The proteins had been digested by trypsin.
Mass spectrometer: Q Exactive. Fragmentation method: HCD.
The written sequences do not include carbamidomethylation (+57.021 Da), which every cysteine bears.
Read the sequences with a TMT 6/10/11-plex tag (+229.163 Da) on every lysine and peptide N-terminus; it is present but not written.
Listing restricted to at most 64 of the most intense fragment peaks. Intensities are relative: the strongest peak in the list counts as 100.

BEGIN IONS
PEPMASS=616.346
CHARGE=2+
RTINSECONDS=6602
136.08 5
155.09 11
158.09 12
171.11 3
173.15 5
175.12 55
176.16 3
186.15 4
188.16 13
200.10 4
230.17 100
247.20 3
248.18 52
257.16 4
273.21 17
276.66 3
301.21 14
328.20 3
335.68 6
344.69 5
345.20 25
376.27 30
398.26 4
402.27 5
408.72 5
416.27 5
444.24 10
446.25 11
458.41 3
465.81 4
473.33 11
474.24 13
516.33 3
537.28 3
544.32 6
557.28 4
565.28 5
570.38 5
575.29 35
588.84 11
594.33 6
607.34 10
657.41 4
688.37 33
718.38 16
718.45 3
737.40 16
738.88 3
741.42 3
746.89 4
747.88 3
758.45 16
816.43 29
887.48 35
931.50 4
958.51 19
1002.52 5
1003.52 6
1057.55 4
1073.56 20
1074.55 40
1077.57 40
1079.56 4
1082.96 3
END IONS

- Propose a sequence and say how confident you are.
  DETLQAAVR [99%]

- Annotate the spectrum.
    175.12 y1
  544.32 y5
  657.41 y6
  758.45 y7
  345.20 b1
  474.24 b2
  575.29 b3
  688.37 b4
  816.43 b5
  958.51 b7
  158.09 y1-NH3
  257.16 y2-NH3
  328.20 y3-NH3
  741.42 y7-NH3
  557.28 b3-H2O
  446.25 a2
  607.34 precursor-H2O++
  230.17 intact tag

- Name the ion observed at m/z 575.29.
  The ion at m/z 575.29 is b3, corresponding to the first 3 residues (DET), charge 1+.

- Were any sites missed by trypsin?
  There are none.

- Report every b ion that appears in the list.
  b1, b2, b3, b4, b5 and b7.